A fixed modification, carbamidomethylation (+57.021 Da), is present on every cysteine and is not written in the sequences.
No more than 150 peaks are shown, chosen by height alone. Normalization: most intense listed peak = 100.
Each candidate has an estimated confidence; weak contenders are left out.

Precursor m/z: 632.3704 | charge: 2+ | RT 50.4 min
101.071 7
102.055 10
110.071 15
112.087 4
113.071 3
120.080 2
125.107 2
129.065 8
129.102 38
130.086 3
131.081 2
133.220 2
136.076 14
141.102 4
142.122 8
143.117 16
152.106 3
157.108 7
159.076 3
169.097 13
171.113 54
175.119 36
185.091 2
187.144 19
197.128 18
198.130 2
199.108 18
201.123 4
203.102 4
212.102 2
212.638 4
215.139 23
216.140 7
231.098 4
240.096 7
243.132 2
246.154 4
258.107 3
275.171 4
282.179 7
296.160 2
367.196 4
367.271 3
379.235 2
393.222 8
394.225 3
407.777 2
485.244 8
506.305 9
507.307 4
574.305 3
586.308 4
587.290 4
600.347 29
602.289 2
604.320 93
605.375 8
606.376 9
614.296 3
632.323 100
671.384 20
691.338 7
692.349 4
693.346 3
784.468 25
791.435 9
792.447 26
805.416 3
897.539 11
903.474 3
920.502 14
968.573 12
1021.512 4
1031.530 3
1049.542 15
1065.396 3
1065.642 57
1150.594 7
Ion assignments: 175.119 y1, 600.347 y6, 671.384 y7, 784.468 y8, 1065.642 y11, 199.108 b2, 296.160 b3, 367.196 b4, 157.108 y1-H2O, 171.113 a2, 282.179 internal PAL, 379.235 internal PPAL, 112.087 immonium R-NH3
Putative IDs:
#1 TPPALLAPGATVR	good, 90%
Chemical formula: C57H98N16O16; Monoisotopic mass: 1262.7347 Da; Precursor mass error: -6.7 ppm; Matched intensity: 29%; Observed mass: 1262.726 Da

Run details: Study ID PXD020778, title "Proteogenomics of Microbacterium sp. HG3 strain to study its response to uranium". The sample originates from Microbacterium sp. Experimental condition: strain: HG3. Protease for the digest: trypsin. Instrument: Q Exactive HF.